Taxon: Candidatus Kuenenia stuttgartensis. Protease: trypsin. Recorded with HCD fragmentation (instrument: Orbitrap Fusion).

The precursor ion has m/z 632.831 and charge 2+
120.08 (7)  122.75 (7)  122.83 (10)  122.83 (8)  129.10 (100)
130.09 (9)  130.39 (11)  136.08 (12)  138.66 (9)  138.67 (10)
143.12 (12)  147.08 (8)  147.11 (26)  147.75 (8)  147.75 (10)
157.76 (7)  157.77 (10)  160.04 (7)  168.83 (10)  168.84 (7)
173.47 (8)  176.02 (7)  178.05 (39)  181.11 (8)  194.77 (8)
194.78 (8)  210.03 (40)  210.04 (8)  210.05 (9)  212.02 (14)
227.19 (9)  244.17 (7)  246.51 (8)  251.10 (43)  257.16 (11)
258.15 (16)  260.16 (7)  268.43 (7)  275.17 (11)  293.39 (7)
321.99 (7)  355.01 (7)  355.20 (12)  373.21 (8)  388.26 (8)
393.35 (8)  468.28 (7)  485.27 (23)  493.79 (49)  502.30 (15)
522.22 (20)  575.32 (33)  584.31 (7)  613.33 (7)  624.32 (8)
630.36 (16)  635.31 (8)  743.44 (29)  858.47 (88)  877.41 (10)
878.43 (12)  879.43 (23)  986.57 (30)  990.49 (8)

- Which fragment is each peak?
  147.11 (y1 +K) | 275.17 (y2 +Q) | 388.26 (y3 +L) | 502.30 (y4 +N) | 630.36 (y5 +Q) | 743.44 (y6 +I) | 858.47 (y7 +D) | 986.57 (y8 +K) | 493.79 (y8^2+) | 575.32 (y9^2+ +Y) | 522.22 (b4) | 635.31 (b5 +I) | 877.41 (b7 +QN) | 990.49 (b8 +L) | 129.10 (y1-H2O) | 130.09 (y1-NH3) | 257.16 (y2-H2O) | 258.15 (y2-NH3) | 485.27 (y4-NH3) | 613.33 (y5-NH3) | 251.10 (a2) | 624.32 (precursor-NH3^2+) | 136.08 (imm Y)

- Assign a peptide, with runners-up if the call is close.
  {"DYKDIQNLQK": "very strong"}

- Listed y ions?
  y1, y2, y3, y4, y5, y6, y7, y8 and y9.